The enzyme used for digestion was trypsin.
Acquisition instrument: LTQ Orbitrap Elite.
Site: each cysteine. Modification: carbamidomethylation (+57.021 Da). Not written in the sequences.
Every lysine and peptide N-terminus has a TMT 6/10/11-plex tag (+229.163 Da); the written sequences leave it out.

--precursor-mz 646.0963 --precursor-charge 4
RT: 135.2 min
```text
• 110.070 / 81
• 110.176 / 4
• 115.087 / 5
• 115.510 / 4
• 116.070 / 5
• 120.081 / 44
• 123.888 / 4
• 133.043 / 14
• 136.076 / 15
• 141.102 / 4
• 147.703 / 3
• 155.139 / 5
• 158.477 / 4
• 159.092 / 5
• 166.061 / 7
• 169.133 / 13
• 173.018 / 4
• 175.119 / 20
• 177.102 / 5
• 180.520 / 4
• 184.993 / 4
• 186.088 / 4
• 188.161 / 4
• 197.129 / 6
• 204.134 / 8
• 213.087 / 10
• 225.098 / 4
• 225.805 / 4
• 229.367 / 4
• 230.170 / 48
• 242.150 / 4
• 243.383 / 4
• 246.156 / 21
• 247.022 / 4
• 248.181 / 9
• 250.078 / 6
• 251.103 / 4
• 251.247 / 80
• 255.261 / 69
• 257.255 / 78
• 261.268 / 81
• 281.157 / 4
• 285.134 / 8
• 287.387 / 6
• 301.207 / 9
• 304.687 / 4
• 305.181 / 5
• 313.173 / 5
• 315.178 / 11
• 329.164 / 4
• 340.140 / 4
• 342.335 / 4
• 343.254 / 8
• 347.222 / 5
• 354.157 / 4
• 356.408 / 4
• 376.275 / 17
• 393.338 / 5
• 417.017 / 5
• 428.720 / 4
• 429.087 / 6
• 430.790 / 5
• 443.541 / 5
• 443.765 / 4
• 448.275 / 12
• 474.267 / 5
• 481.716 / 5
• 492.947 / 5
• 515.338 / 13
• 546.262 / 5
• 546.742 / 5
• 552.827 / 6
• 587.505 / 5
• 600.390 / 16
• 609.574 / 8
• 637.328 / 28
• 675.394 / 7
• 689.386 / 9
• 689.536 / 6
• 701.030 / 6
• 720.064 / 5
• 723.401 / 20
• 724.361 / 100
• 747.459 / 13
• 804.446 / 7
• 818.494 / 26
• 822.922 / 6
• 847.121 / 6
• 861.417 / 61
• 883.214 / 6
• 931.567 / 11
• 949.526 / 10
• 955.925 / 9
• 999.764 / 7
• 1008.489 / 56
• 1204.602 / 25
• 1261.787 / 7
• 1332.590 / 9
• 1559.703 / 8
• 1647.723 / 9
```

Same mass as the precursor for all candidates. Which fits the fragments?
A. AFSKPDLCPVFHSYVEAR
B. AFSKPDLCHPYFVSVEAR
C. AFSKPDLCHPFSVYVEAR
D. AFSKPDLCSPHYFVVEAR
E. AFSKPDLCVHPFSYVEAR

A, sequence AFSKPDLCPVFHSYVEAR.

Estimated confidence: firm, 99%
Peak labels: y1 (175.119), y2 (246.156), y4 (474.267), y5 (637.328), y6 (724.361), y7 (861.417), y8 (1008.489), y10 (1204.602), b1 (301.207), b2 (448.275), b6²⁺ (552.827), b8²⁺ (689.386), imm H (110.070), imm F (120.081), imm C(cam) (133.043), imm Y (136.076), tag ion (230.170)